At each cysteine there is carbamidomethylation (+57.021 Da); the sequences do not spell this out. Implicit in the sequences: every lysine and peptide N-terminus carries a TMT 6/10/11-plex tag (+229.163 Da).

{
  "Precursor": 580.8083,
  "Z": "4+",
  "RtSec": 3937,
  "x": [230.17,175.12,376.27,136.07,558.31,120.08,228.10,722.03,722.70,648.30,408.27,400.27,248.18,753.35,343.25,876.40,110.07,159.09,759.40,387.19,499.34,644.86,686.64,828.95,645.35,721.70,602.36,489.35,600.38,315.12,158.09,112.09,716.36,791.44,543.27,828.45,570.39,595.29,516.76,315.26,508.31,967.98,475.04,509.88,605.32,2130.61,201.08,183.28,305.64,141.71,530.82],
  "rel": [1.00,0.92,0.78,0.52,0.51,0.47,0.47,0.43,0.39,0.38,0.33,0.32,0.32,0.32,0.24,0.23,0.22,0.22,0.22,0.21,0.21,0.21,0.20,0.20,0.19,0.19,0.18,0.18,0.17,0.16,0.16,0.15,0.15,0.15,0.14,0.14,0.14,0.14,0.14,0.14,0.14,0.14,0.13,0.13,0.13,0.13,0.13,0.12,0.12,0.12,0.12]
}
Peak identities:
175.12: y1 +R
387.19: y3 +PD
648.30: y5 +FN
876.40: y7 +LD
516.76: y8^2 +R
753.35: y12^2
343.25: b1 +L
408.27: b3^2 +KD
644.86: b7^2
558.31: b10^3 +RLD
645.35: b12^3 +FN
158.09: y1-NH3
828.45: b10-NH3^2
315.26: a1
112.09: immonium R-NH3
120.08: immonium F
159.09: immonium W
230.17: tag ion
828.95: b10-NH3^2 iso1
Ranked matches:
  LKDSWAERLDFNPDR | 99%
PTMs: only the fixed ones; Calculated monoisotopic mass: 2319.2377 Da; Bonds covered: 7 of 14; Protein: Lanosterol 14-alpha demethylase (Cyp51a1, Q8K0C4); Location: 411-425; Order taken from the database: K2-D3, S4-E7, L9-D10, F11-N12, P13-D14

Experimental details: Species sampled: Mus musculus. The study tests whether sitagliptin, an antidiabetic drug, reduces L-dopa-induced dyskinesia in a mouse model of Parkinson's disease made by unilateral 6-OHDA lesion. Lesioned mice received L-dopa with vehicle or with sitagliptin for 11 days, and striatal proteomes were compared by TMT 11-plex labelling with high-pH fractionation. Recorded for this sample: run type: fraction series; material: striatum; mixed conditions: vehicle + L-dopa and sitagliptin + L-dopa; fraction: fraction 09. The protease here was trypsin. Data were collected with HCD fragmentation on Orbitrap Exploris 240.